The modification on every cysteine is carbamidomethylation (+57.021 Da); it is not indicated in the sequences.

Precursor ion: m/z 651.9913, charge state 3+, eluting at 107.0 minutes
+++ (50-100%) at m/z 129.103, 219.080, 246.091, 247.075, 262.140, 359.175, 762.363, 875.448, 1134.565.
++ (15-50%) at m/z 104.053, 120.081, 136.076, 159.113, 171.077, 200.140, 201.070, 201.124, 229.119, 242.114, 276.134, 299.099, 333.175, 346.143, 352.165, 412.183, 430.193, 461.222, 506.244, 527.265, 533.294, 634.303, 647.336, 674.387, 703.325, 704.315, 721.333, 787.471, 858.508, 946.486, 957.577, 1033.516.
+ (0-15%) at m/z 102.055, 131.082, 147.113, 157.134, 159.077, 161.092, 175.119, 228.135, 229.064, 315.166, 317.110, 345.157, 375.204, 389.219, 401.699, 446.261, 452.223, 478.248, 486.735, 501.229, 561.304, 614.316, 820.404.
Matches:
#1 MNLFQSVTSALDNSLAKD | secure
Calculated mass: 1952.9513 Da | Precursor error: +0.4 ppm | Bond coverage: 15 of 17 | Order not fixed by the main ion series: M1-N2, K17-D18
Fragment assignments: [(246.091, "b_2+"), (762.363, "y_7+"), (875.448, "y_8+"), (262.140, "y_2+"), (359.175, "b_3+"), (1134.565, "y_11+"), (1033.516, "y_10+"), (104.053, "imm. M"), (120.081, "imm. F"), (200.140, "AK internal"), (333.175, "y_3+"), (647.336, "y_6+"), (946.486, "y_9+"), (721.333, "b_6+"), (703.325, "b_6-H2O+"), (533.294, "y_5+"), (506.244, "b_4+"), (201.124, "VT internal"), (634.303, "b_5+"), (430.193, "LDNS internal"), (276.134, "FQ internal"), (229.119, "LD internal"), (299.099, "DNS-H2O internal"), (228.135, "NL internal"), (229.064, "b_2-NH3+"), (315.166, "y_3-H2O+"), (478.248, "a_4+"), (389.219, "LFQ internal"), (446.261, "y_4+"), (820.404, "b_7+"), (131.082, "SA-CO internal"), (375.204, "NLF internal"), (159.077, "SA internal"), (317.110, "DNS internal")]

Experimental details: The sample is from Homo sapiens. Conditions of this sample: material: bladder tissue; method: LC-MS/MS, Q Exactive HF. MS2 fragmentation method: HCD.